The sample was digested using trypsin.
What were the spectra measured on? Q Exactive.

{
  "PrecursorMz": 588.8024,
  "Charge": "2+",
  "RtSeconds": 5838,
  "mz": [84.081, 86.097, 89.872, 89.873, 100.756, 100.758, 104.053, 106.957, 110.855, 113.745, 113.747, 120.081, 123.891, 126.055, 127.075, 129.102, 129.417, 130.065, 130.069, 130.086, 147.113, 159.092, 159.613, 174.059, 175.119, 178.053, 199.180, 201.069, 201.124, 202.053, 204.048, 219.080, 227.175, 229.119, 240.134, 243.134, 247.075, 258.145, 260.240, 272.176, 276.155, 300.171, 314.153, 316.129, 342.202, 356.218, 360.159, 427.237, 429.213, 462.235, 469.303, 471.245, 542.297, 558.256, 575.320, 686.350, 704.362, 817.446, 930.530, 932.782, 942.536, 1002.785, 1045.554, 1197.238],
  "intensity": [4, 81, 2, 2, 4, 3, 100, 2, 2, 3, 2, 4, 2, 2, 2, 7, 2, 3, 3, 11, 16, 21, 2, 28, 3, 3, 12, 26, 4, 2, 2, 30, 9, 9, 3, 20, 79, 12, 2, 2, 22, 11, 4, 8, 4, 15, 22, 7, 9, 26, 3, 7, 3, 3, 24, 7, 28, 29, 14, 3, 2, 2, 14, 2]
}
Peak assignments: {"y1": 147.113, "y2": 276.155, "y3": 462.235, "y4": 575.320, "y5": 704.362, "y6": 817.446, "y7": 930.530, "y8": 1045.554, "b2": 247.075, "b3": 360.159, "y1-18": 129.102, "y1-17": 130.086, "y2-18": 258.145, "y5-18": 686.350, "a2": 219.080, "internal LL-28": 199.180, "internal DL-28": 201.124, "internal LL": 227.175, "internal DL": 229.119, "internal LE": 243.134, "internal LW-28": 272.176, "internal LW": 300.171, "internal WE": 316.129, "internal DLL": 342.202, "internal LLE": 356.218, "internal ELW": 429.213, "internal LLEL": 469.303, "internal DLLE": 471.245, "internal LELW": 542.297, "internal ELWE": 558.256, "imm K-17": 84.081, "imm L/I": 86.097, "imm M": 104.053, "imm W": 159.092}
Sequences that fit: {"MDLLELWEK": 0.99}
PTMs: none; Elemental formula: C54H85N11O16S; Backbone bonds with an ion: 8 of 8; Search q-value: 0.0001; Measured neutral mass: 1175.590 Da